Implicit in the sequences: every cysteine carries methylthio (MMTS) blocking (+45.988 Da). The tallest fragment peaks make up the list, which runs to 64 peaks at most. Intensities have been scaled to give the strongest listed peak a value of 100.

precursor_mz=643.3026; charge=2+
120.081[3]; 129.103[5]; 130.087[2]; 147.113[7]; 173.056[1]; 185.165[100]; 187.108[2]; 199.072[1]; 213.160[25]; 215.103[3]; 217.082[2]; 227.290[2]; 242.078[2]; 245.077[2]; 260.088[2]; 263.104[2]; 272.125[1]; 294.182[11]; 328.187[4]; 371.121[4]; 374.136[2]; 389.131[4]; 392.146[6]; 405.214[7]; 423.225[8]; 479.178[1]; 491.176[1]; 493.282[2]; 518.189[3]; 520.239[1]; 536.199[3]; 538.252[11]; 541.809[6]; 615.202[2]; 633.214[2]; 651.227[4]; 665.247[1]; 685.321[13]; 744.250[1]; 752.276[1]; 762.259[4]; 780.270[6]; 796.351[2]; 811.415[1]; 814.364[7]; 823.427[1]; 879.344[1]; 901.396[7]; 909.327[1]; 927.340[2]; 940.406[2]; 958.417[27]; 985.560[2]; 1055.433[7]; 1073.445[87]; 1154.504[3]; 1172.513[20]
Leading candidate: IVDGSEFDEFK
Confidence: high, 99%
Modifications: none
Chemical formula: C58H84N12O21
Calculated monoisotopic mass: 1284.5874 Da
Precursor mass error: +2.5 ppm
Interpreted peaks: y1 = 147.113; y2 = 294.182; y3 = 423.225; y4 = 538.252; y5 = 685.321; y6 = 814.364; y7 = 901.396; y8 = 958.417; y9 = 1073.445; y10 = 1172.513; b2 = 213.160; b3 = 328.187; y1-H2O = 129.103; y1-NH3 = 130.087; y3-H2O = 405.214; y4-H2O = 520.239; y6-H2O = 796.351; y8-H2O = 940.406; y9-H2O = 1055.433; y10-H2O = 1154.504; a2 = 185.165; internal-DG = 173.056; internal-VD-CO = 187.108; internal-SE-H2O = 199.072; internal-VD = 215.103; internal-SE = 217.082; internal-DGS-H2O = 242.078; internal-DE = 245.077; internal-DGS = 260.088; internal-FD = 263.104; internal-VDG = 272.125; internal-EFD-H2O = 374.136; internal-DGSE = 389.131; internal-EFD = 392.146; internal-SEFD = 479.178; imm F = 120.081

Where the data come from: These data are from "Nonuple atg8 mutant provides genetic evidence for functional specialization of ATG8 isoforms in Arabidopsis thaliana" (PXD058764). The origin of the sample is Arabidopsis thaliana. Conditions of this sample: strain: Col-0; material: seedlings, 7-day-old; extract: streptavidin pull-down of biotinylated proteins, on-bead trypsin digest. Protease: trypsin. Instrument and fragmentation method: Orbitrap Exploris 480, HCD.